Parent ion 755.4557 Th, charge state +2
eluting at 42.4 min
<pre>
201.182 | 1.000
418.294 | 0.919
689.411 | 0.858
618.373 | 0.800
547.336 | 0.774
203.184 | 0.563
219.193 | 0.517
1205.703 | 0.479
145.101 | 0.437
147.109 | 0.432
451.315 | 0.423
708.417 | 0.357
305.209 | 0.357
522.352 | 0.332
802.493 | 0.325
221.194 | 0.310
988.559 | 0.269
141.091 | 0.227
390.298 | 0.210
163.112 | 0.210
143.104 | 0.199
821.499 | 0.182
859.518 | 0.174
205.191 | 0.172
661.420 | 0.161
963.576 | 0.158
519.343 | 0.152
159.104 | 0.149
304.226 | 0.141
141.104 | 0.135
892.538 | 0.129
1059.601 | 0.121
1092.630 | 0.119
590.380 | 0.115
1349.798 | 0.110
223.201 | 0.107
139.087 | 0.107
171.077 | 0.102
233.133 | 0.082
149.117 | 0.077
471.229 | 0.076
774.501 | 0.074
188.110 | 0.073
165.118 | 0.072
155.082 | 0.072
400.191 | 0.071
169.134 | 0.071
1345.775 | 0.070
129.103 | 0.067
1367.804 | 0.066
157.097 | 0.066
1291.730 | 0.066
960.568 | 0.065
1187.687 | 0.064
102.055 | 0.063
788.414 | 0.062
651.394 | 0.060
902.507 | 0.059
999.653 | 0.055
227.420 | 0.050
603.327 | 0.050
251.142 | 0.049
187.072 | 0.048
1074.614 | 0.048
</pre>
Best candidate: (itraq8)-LEAALGEAK(itraq8)
Probability correct: 99%
Modified residues: an iTRAQ 8-plex tag on the N-terminus and an iTRAQ 8-plex tag on K9 | Calculated mass: 1508.9024 Da | Precursor error: -3.7 ppm | Explained intensity: 52% | Bonds covered: 8 of 8 | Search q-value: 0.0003 | Precursor neutral mass: 1508.897 Da
Identified fragments: 102.055 imm. E | 187.072 internal GE | 305.209 whole tag | 390.298 a1 | 418.294 b1 | 451.315 y1 | 519.343 a2 | 522.352 y2 | 547.336 b2 | 590.380 a3 | 618.373 b3 | 651.394 y3 | 661.420 a4 | 689.411 b4 | 708.417 y4 | 774.501 a5 | 802.493 b5 | 821.499 y5 | 859.518 b6 | 892.538 y6 | 960.568 a7 | 963.576 y7 | 988.559 b7 | 1059.601 b8 | 1074.614 y8-18 | 1092.630 y8

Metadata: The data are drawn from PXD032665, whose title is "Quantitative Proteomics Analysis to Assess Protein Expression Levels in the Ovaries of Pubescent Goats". Sample species: Capra hircus. Experimental condition: strain: Anhui white goat; material: ovary; itraq mix: prepubertal and pubertal ovaries. Digested with trypsin. The mass spectrometer used for acquisition was Q Exactive HF.